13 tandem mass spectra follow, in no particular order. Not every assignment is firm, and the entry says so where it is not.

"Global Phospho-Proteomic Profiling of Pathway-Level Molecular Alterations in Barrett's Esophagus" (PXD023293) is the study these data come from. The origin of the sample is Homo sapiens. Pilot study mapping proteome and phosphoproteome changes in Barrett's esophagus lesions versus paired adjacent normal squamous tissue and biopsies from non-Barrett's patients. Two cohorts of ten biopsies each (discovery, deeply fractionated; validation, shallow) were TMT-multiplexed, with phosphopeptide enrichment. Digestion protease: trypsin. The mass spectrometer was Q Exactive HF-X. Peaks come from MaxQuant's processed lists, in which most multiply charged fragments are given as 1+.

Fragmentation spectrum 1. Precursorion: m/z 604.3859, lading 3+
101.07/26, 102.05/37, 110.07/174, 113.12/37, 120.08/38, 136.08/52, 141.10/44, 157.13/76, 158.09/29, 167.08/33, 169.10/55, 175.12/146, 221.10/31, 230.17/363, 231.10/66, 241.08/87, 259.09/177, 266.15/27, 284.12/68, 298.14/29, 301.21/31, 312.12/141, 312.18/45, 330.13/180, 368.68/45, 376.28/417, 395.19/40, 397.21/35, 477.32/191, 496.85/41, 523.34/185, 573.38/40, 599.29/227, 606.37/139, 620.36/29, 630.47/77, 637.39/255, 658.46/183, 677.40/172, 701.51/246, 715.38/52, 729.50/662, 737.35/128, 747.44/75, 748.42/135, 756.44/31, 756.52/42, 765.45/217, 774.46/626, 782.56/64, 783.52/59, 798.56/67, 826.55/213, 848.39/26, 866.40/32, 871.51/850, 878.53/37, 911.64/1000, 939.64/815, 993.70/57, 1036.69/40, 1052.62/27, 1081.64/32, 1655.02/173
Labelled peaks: [(376.28, "y1 +K(+229.16)"), (477.32, "y2 +T"), (606.37, "y3 +E"), (677.40, "y4 +A"), (774.46, "y5 +P"), (871.51, "y6 +P"), (1081.64, "y8 +PL"), (301.21, "b1 +(+229.16)-A"), (658.46, "b2 +K(+229.16)"), (729.50, "b3 +A"), (826.55, "b4 +P"), (939.64, "b5 +L"), (1036.69, "b6 +P"), (756.44, "y5-H2O"), (630.47, "a2"), (701.51, "a3"), (798.56, "a4"), (911.64, "a5"), (141.10, "internal AP-CO"), (169.10, "internal AP"), (231.10, "internal ET"), (266.15, "internal PPA"), (298.14, "internal PAE"), (395.19, "internal PPAE"), (102.05, "imm. E"), (230.17, "intact tag")]
Matches:
1. (+229.16)-AK(+229.16)APLPPAETK(+229.16) isolated at M+1 | confident
Elemental formula: C75[13C]12H147N16[15N]3O21
Cleavages seen: 10 of 10

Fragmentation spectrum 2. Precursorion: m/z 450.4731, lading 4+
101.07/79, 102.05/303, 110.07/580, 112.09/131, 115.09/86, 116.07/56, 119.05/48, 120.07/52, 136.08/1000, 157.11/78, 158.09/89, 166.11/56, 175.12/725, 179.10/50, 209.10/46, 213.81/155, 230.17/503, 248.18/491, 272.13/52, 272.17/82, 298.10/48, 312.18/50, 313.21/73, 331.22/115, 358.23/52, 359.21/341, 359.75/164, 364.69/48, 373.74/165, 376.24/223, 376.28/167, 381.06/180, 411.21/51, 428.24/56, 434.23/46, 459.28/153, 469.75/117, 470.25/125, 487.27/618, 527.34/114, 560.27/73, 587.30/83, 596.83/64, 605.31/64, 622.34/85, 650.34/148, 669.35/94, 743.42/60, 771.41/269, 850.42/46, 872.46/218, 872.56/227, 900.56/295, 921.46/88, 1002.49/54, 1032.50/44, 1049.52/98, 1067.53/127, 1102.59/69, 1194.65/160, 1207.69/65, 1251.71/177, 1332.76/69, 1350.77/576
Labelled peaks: [(175.12, "y1 +R"), (331.22, "y2 +R"), (166.11, "y2 2+"), (359.21, "b1 +(+229.16)-E"), (487.27, "b2 +Q"), (650.34, "b3 +Y"), (850.42, "b5 +EA"), (157.11, "y1-H2O"), (158.09, "y1-NH3"), (313.21, "y2-H2O"), (428.24, "y3-H2O"), (1002.49, "y8-H2O"), (459.28, "a2"), (622.34, "a3"), (101.07, "imm. Q"), (102.05, "imm. E"), (112.09, "imm. R-NH3"), (136.08, "imm. Y"), (230.17, "intact tag")]
Matches:
1. (+229.16)-EQYEAM(+15.99)AERN(+0.98)RR | probable
Elemental formula: C70[13C]4H120N23[15N]O26S
Mass error: +0.1 ppm
Cleavages seen: 6 of 11

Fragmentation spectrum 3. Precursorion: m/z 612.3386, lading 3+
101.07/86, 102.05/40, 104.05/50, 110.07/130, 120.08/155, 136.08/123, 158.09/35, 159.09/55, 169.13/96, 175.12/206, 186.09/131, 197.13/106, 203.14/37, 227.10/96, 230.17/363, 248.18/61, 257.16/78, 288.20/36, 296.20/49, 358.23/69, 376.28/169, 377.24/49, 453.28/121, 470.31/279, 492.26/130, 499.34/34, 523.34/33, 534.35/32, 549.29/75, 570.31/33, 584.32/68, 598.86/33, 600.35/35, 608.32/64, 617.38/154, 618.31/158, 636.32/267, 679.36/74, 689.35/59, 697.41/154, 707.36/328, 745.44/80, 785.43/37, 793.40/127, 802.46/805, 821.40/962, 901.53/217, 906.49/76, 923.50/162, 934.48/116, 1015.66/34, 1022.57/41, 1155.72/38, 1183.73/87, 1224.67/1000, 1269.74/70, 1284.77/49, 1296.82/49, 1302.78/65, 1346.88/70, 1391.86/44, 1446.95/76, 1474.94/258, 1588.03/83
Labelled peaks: [(175.12, "y1 +R"), (470.31, "y4 +PVV"), (617.38, "y5 +F"), (745.44, "y6 +Q"), (802.46, "y7 +G"), (901.53, "y8 +V"), (600.35, "y11 2+ +ANL"), (377.24, "b1 +(+229.16)-F"), (492.26, "b2 +D"), (549.29, "b3 +G"), (636.32, "b4 +S"), (707.36, "b5 +A"), (821.40, "b6 +N"), (934.48, "b7 +L"), (158.09, "y1-NH3"), (257.16, "y2-NH3"), (453.28, "y4-NH3"), (785.43, "y7-NH3"), (618.31, "b4-H2O"), (689.35, "b5-H2O"), (608.32, "a4"), (679.36, "a5"), (793.40, "a6"), (906.49, "a7"), (169.13, "internal PV-CO"), (186.09, "internal AN"), (197.13, "internal PV"), (296.20, "internal PVV"), (101.07, "imm. Q"), (120.08, "imm. F"), (230.17, "intact tag")]
Matches:
1. (+229.16)-FDGSANLVGQFPVVR | confident
Elemental formula: C81[13C]4H132N21[15N]O23
Mass error: -0.0 ppm
Cleavages seen: 12 of 14
Cleavage: one end was not made by the enzyme

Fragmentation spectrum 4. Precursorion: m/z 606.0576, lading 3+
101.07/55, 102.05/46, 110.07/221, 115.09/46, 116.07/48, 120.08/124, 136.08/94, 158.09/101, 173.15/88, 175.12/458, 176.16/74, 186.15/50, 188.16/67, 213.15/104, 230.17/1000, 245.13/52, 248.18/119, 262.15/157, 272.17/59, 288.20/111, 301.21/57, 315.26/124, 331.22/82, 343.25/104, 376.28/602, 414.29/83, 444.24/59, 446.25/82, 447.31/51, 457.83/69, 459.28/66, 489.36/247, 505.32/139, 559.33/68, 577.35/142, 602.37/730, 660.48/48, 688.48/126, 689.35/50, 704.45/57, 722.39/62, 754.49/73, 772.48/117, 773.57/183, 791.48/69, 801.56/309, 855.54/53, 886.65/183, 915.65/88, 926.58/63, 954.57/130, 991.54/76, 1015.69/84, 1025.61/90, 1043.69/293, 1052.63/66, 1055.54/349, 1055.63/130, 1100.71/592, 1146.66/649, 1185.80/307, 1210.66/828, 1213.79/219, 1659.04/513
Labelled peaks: [(376.28, "y1 +K(+229.16)"), (505.32, "y2 +E"), (602.37, "y3 +P"), (772.48, "y5 +GL"), (331.22, "b1 +(+229.16)-T"), (688.48, "b2 +K(+229.16)"), (801.56, "b3 +L"), (457.83, "b4 2+ +I"), (1043.69, "b5 +E"), (1100.71, "b6 +G"), (1213.79, "b7 +L"), (660.48, "a2"), (773.57, "a3"), (1015.69, "a5"), (1185.80, "a7"), (102.05, "imm. E"), (230.17, "intact tag")]
Matches:
1. (+229.16)-TK(+229.16)LIEGLPEK(+229.16) isolated at M+1 | confident
Elemental formula: C75[13C]12H150N15[15N]3O22
Cleavages seen: 9 of 9

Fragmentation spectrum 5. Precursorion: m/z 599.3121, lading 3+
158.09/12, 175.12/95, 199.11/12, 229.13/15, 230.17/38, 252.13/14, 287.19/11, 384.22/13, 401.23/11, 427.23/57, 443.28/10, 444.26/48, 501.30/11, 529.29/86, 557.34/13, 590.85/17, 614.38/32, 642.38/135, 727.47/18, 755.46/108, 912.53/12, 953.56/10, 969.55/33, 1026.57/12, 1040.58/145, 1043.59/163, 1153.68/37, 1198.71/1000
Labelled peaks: [(175.12, "y1 +R"), (443.28, "b3 +(+229.16)-AAA"), (158.09, "y1-NH3"), (230.17, "intact tag")]
Matches:
1. (+229.16)-AAAC(+57.02)QAAGATVHPWR | possible

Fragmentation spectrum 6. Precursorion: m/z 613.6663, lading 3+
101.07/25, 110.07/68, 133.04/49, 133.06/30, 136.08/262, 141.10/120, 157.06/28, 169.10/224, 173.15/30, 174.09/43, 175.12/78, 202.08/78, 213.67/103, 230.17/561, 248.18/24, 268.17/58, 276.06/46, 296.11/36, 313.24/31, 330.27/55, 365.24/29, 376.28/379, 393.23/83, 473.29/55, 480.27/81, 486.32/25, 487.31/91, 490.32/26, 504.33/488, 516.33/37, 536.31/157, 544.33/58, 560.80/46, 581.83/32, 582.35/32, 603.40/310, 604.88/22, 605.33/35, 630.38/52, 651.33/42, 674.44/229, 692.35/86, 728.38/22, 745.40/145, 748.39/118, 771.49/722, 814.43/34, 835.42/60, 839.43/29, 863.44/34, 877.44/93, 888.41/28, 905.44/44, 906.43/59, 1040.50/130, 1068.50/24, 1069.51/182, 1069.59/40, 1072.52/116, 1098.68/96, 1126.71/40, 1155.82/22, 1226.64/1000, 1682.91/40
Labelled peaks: [(376.28, "y1 +K(+229.16)"), (504.33, "y2 +Q"), (603.40, "y3 +V"), (674.44, "y4 +A"), (771.49, "y5 +P"), (202.08, "b2 +NS"), (630.38, "b4 +AK(+229.16)"), (745.40, "b5 +D"), (905.44, "b6 +C(+57.02)"), (1068.50, "b7 +Y"), (486.32, "y2-H2O"), (487.31, "y2-NH3"), (728.38, "b5-NH3"), (888.41, "b6-NH3"), (174.09, "a2"), (877.44, "a6"), (1040.50, "a7"), (268.17, "internal PAV"), (516.33, "internal SAK(+229.16)"), (544.33, "internal AK(+229.16)D"), (101.07, "imm. Q"), (133.04, "imm. C(cam)"), (136.08, "imm. Y"), (230.17, "intact tag")]
Matches:
1. NSAK(+229.16)DC(+57.02)YPAVQK(+229.16) | confident
Elemental formula: C74[13C]8H133N19[15N]2O24S
Mass error: +0.5 ppm
Cleavages seen: 9 of 11

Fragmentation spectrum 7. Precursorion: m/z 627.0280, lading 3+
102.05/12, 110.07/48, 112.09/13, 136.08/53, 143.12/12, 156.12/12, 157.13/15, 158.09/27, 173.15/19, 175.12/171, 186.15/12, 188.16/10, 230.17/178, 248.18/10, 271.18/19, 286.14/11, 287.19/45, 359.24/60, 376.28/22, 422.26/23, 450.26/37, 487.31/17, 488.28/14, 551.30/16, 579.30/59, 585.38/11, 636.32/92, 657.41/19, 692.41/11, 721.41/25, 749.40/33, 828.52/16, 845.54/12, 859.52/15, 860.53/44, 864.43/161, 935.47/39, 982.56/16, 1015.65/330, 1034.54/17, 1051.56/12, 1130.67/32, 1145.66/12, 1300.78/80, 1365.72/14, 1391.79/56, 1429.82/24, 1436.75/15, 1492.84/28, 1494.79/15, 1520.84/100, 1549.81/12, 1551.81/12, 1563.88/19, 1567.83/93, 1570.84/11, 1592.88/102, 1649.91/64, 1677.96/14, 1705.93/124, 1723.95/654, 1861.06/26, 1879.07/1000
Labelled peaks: [(175.12, "y1 +R"), (359.24, "y3 +AL"), (488.28, "y4 +E"), (845.54, "y5 +K(+229.16)"), (1015.65, "y7 +AV"), (1130.67, "y8 +D"), (1300.78, "y10 +GI"), (1429.82, "y11 +E"), (1592.88, "y12 +Y"), (287.19, "b1 +(+229.16)-G"), (450.26, "b2 +Y"), (579.30, "b3 +E"), (636.32, "b4 +G"), (749.40, "b5 +I"), (864.43, "b6 +D"), (935.47, "b7 +A"), (1034.54, "b8 +V"), (1391.79, "b9 +K(+229.16)"), (1520.84, "b10 +E"), (158.09, "y1-NH3"), (271.18, "y2-NH3"), (828.52, "y5-NH3"), (422.26, "a2"), (551.30, "a3"), (721.41, "a5"), (1492.84, "a10"), (1879.07, "parent"), (286.14, "internal GID"), (657.41, "internal AVK(+229.16)E"), (102.05, "imm. E"), (112.09, "imm. R-NH3"), (136.08, "imm. Y"), (230.17, "intact tag")]
Matches:
1. (+229.16)-GYEGIDAVK(+229.16)EALR | confident
Elemental formula: C78[13C]8H141N19[15N]2O25
Mass error: +0.3 ppm
Cleavages seen: 11 of 12
Cleavage: one end was not made by the enzyme

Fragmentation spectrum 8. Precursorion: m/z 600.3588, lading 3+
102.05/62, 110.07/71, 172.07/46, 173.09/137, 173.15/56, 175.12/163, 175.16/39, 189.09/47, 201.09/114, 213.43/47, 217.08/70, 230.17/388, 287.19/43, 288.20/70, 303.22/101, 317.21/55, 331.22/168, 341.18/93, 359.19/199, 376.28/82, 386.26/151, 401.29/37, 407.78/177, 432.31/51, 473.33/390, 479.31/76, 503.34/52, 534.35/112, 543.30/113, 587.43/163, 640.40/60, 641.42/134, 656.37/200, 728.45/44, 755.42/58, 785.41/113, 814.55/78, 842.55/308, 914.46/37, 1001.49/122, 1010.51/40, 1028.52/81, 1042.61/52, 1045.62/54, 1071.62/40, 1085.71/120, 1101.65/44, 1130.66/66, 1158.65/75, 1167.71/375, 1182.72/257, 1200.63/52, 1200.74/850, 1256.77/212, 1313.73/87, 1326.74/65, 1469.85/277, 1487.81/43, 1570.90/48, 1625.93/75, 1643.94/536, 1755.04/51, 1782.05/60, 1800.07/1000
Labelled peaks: [(376.28, "y1 +K(+229.16)"), (473.33, "y2 +P"), (641.42, "y4 +PA"), (728.45, "y5 +S"), (1085.71, "y6 +K(+229.16)"), (1256.77, "y8 +GN"), (331.22, "b1 +(+229.16)-T"), (543.30, "b3 +PD"), (1071.62, "b6 +GNK(+229.16)"), (1158.65, "b7 +S"), (1326.74, "b9 +PA"), (534.35, "y6-H2O 2+"), (1182.72, "y7-NH3"), (303.22, "a1"), (1130.66, "a7"), (230.17, "intact tag")]
Matches:
1. (+229.16)-TPDGNK(+229.16)SPAPK(+229.16) | confident
Elemental formula: C71[13C]12H138N17[15N]3O23
Mass error: -0.6 ppm
Cleavages seen: 7 of 10

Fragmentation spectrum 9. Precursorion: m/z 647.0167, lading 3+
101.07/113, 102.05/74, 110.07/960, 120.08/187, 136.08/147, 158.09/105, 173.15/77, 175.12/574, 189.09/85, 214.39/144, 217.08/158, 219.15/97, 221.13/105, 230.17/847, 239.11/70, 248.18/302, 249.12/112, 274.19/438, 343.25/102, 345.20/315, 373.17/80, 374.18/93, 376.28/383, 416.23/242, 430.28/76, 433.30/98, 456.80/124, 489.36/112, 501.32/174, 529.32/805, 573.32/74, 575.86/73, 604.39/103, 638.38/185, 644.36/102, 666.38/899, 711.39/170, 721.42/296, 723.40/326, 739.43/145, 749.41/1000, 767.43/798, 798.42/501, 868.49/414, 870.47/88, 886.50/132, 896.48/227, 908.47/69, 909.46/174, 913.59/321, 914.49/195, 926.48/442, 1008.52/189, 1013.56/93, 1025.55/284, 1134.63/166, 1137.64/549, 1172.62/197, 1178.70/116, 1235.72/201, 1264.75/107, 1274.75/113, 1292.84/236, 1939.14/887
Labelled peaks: [(175.12, "y1 +R"), (430.28, "y4 +LAA"), (711.39, "y7 +GSH"), (798.42, "y8 +S"), (926.48, "y9 +Q"), (1025.55, "y10 +V"), (1172.62, "y11 +F"), (345.20, "b1 +(+229.16)-N(+0.98)"), (416.23, "b2 +A"), (529.32, "b3 +I"), (666.38, "b4 +H"), (767.43, "b5 +T"), (914.49, "b6 +F"), (1013.56, "b7 +V"), (158.09, "y1-NH3"), (908.47, "y9-H2O"), (909.46, "y9-NH3"), (1008.52, "y10-NH3"), (749.41, "b5-H2O"), (896.48, "b6-H2O"), (501.32, "a3"), (638.38, "a4"), (739.43, "a5"), (886.50, "a6"), (221.13, "internal TF-CO"), (239.11, "internal HT"), (249.12, "internal TF"), (101.07, "imm. Q"), (110.07, "imm. H"), (120.08, "imm. F"), (230.17, "intact tag")]
Matches:
1. (+229.16)-N(+0.98)AIHTFVQSGSHLAAR | confident
Elemental formula: C82[13C]4H136N25[15N]O25
Mass error: +0.4 ppm
Cleavages seen: 11 of 15

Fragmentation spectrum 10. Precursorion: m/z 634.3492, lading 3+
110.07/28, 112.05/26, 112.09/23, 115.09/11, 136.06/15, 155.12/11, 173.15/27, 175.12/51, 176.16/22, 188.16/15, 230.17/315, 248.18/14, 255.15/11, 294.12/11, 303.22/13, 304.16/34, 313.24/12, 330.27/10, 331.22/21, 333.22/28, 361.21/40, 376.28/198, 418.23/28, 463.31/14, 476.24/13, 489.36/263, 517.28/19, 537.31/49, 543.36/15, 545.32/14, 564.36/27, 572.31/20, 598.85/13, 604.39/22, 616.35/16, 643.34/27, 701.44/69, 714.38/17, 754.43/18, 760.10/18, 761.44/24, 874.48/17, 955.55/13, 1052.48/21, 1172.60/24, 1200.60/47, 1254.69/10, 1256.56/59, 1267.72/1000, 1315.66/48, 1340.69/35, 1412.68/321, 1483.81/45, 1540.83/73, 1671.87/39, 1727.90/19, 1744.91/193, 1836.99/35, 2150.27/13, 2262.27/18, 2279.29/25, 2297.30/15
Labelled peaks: [(376.28, "y1 +K(+229.16)"), (489.36, "y2 +L"), (604.39, "y3 +N(+0.98)"), (701.44, "y4 +P"), (1483.81, "y13"), (1540.83, "y14 +G"), (361.21, "b1 +(+229.16)-M"), (418.23, "b2 +G"), (572.31, "b4 +PG"), (643.34, "b5 +A"), (714.38, "b6 +A"), (1200.60, "b11"), (1412.68, "b13 +PN(+0.98)"), (333.22, "a1"), (1172.60, "a11"), (112.09, "imm. R-NH3"), (230.17, "intact tag")]
Matches:
1. (+229.16)-MGPGAASGGERPN(+0.98)LK(+229.16) | confident
Elemental formula: C75[13C]8H139N21[15N]2O25S
Mass error: +0.8 ppm
Cleavages seen: 9 of 14

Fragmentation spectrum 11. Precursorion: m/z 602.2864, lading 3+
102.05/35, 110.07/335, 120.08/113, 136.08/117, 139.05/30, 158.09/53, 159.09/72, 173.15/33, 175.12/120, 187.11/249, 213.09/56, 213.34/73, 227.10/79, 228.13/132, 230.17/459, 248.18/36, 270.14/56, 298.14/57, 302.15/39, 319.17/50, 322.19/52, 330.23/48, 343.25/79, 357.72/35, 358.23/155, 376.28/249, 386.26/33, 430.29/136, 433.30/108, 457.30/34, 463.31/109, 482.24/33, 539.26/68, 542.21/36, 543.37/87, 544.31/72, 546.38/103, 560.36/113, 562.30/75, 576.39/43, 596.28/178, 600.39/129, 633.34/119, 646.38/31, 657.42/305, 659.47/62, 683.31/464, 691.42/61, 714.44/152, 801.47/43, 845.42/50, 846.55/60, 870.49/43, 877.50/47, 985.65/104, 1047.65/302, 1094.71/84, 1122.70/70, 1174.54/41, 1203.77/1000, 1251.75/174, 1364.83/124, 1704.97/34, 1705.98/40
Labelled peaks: [(187.11, "y2 +PA"), (562.30, "b4"), (633.34, "b5 +A"), (845.42, "b7 +PD"), (1174.54, "b10 +VDD"), (596.28, "parent-H2O 3+"), (102.05, "imm. E"), (120.08, "imm. F"), (230.17, "intact tag")]
Matches:
1. (+229.16)-SSASAPDVDDPEAFPA | likely

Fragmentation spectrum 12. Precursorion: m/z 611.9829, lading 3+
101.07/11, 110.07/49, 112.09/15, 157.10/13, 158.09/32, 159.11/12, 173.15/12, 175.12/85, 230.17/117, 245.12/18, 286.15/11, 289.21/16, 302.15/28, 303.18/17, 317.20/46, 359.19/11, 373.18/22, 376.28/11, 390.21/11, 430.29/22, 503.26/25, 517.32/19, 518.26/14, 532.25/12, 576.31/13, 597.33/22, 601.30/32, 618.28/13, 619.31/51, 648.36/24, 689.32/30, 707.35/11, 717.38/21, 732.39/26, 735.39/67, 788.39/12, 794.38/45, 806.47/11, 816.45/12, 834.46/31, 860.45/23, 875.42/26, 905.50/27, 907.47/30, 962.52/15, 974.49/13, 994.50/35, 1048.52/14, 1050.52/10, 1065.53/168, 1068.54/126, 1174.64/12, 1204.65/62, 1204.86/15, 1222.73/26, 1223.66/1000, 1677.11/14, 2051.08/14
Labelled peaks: [(175.12, "y1 +R"), (303.18, "y2 +Q"), (503.26, "y4 +AE"), (618.28, "y5 +D"), (689.32, "y6 +A"), (788.39, "y7 +V"), (875.42, "y8 +S"), (974.49, "y9 +V"), (518.26, "b2 +(+229.16)-C(+57.02)Q"), (619.31, "b3 +T"), (732.39, "b4 +L"), (860.45, "b5 +Q"), (158.09, "y1-NH3"), (286.15, "y2-NH3"), (601.30, "b3-H2O"), (101.07, "imm. Q"), (112.09, "imm. R-NH3"), (230.17, "intact tag")]
Matches:
1. (+229.16)-C(+57.02)QTLQVSVADAEQR | confident
Elemental formula: C72[13C]4H129N22[15N]O27S
Mass error: +0.8 ppm
Cleavages seen: 11 of 13
Cleavage: one end was not made by the enzyme

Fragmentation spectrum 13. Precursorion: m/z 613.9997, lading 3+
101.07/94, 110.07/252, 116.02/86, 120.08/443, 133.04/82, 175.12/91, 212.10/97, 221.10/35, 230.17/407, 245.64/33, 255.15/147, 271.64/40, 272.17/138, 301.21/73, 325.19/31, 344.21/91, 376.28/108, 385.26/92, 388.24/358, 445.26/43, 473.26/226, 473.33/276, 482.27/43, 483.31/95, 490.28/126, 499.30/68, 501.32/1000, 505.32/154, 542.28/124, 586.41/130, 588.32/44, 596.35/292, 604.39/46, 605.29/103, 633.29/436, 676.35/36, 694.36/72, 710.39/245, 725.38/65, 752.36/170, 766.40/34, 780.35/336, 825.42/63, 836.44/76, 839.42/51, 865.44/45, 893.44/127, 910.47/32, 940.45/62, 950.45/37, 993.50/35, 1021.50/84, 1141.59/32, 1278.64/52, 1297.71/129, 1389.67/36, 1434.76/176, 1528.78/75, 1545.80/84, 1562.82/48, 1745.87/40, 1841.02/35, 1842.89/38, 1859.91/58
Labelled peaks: [(376.28, "y1 +K(+229.16)"), (505.32, "y2 +E"), (604.39, "y3 +V"), (694.36, "b4"), (836.44, "b6 +AA"), (676.35, "b4-H2O"), (101.07, "imm. Q"), (120.08, "imm. F"), (230.17, "intact tag")]
Matches:
1. (+229.16)-FETSAATGQNVEK(+229.16) | likely